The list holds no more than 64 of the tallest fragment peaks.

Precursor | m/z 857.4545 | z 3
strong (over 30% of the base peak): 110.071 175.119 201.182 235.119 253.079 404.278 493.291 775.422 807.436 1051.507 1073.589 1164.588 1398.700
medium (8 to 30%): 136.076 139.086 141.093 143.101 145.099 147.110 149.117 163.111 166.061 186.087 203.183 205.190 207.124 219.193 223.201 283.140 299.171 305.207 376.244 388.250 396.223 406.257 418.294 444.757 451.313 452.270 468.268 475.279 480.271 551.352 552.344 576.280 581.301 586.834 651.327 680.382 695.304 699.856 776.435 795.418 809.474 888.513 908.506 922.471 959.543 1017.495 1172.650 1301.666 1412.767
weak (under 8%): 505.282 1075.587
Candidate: [iTRAQ8plex]-TSPGQLANVPHIEDTLW[Dioxidation]SIR
Confidence in the match: fairly confident, 85%
Mods: an iTRAQ 8-plex tag on the N-terminus and dioxidation on W17
Theoretical neutral mass: 2569.3443 Da
Share of listed intensity explained: 53%
Bonds covered: 13 of 19
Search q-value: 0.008
Neutral mass: 2569.342 Da
Order taken from the database: P3-Q5, T15-I19
Interpreted peaks:
ion	m/z
immonium H	110.071
y1	175.119
internal GQ	186.087
internal PH-CO	207.124
internal PH	235.119
internal PGQ	283.140
internal GQL	299.171
internal PGQL	396.223
b1	406.257
b2-H2O	475.279
b2	493.291
y4-NH3	576.280
internal PGQLAN	581.301
y10²⁺	651.327
y11²⁺	699.856
b5	775.422
y6	807.436
b6	888.513
y7	922.471
b7	959.543
y8	1051.507
b8	1073.589
y9	1164.588
b9	1172.650
y10	1301.666
y11	1398.700

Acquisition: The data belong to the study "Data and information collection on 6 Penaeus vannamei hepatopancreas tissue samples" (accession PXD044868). The biological material was derived from Penaeus vannamei. Recorded for this sample: material: hepatopancreas; treatment: white spot syndrome virus infection; time: 12 h post infection. Digestion enzyme: trypsin. Source instrument: Q Exactive HF.